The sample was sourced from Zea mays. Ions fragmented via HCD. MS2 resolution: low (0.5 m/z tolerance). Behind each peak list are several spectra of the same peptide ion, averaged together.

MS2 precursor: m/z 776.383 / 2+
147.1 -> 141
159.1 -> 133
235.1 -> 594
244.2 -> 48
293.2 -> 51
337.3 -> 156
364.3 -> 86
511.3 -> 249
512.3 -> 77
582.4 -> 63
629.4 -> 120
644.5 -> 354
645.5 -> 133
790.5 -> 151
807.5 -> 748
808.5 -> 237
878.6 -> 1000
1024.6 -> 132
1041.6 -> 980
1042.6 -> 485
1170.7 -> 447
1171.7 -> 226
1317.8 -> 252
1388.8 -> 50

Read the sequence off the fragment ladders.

Converting the precursor at m/z 776.383 (2+) to neutral mass gives 1550.751 Da.

y-ion ladder, read starting at the C-terminus, from H2O plus a proton (19.018):
y1 147.1: +128.1 = K/Q
y? 644.5: +497.4 = a gap, not read here
y? 807.5: +163.0 = Y
y? 878.6: +71.1 = A
y? 1041.6: +163.0 = Y
y? 1170.7: +129.1 = E
y? 1317.8: +147.1 = F
y? 1388.8: +71.0 = A
Spacing between the final y ion and MH+: 163.0 = Y

In the b series, reading runs from the N-terminus and begins at a proton (1.007):
b? 235.1: +234.1 = a gap, not read here
b? 511.3: +276.2 = a gap consistent with E + F, or E + M(+15.99), or L/I + Y

Partial sequence: YAFEYAY<497.4>(K/Q).

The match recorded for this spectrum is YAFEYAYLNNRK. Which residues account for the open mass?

Gap 497.4 -> LNNR (497.271)
The peptide's calculated mass is 1550.752 Da.

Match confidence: 99%
Peak annotations: y1 147.1 | b2 235.1 | b3-H2O 364.3 | b4 511.3 | b4 iso1 512.3 | y5 644.5 | y5 iso1 645.5 | y6-NH3 790.5 | y6 807.5 | y6 iso1 808.5 | y7 878.6 | y8-NH3 1024.6 | y8 1041.6 | y8 iso1 1042.6 | y9 1170.7 | y9 iso1 1171.7 | y10 1317.8 | y11 1388.8